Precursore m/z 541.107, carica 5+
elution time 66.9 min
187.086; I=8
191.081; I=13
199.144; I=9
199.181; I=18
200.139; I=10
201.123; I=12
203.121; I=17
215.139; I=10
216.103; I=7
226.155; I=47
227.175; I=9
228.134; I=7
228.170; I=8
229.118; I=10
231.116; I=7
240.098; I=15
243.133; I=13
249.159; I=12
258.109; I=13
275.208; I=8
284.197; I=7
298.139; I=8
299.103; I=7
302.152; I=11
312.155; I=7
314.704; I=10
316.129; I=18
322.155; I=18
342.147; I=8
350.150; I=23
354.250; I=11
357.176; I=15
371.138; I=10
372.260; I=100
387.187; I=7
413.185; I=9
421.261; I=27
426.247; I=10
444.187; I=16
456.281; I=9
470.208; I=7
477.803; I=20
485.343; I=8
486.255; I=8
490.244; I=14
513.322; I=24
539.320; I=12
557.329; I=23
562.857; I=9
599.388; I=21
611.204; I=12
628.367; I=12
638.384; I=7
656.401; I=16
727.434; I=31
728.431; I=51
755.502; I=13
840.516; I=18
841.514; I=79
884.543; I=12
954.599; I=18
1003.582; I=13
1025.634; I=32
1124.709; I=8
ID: VKIDTVALYWEQMVAILENIPKK (confident, 99%)
PTMs: none
Molecular formula: C126H205N29O34S
Matched intensity: 81%
Bonds covered: 16 of 22
Protein: Cytosol non-specific dipeptidase (VSAL_I0973, B6EIE7)
Precursor neutral mass: 2700.499 Da
Order not shown by the fragments: V1-K2, I3-D4, W10-M13
Peak annotations: internal-IL-CO (199.18), internal-NI-CO (200.14), internal-TV (201.12), internal-MV-CO (203.12), internal-LE-CO (215.14), internal-PK (226.16), internal-IL (227.18), internal-NI (228.13), b(2) (228.17), internal-ID (229.12), internal-MV (231.12), internal-EQ-H2O (240.10), internal-LE (243.13), internal-EQ (258.11), y(2) (275.21), internal-VAL (284.20), internal-MVA (302.15), internal-WE (316.13), internal-YW-CO (322.16), internal-YW (350.15), y(3)-H2O (354.25), internal-LEN (357.18), y(3) (372.26), internal-DTVA (387.19), y(7) 2+ (421.26), internal-WEQ (444.19), b(4) (456.28), y(8) 2+ (477.80), y(4) (485.34), y(9) 2+ (513.32), b(5)-H2O (539.32), b(5) (557.33), y(10) 2+ (562.86), y(5) (599.39), b(6)-H2O (638.38), b(6) (656.40), b(7) (727.43), y(6) (728.43), b(8) (840.52), y(7) (841.51), y(8) (954.60), b(9) (1003.58), y(9) (1025.63), y(10) (1124.71)

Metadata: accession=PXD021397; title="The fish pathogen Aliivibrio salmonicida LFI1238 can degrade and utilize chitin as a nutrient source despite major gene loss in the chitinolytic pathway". The sample was taken from Aliivibrio salmonicida LFI1238. The sample: strain: LFI1238; medium: minimal medium with 1% beta-chitin as sole carbon source; time: mid-exponential phase. The peptides come from proteins digested with trypsin. The instrument in this experiment was Q Exactive; ions were fragmented by HCD.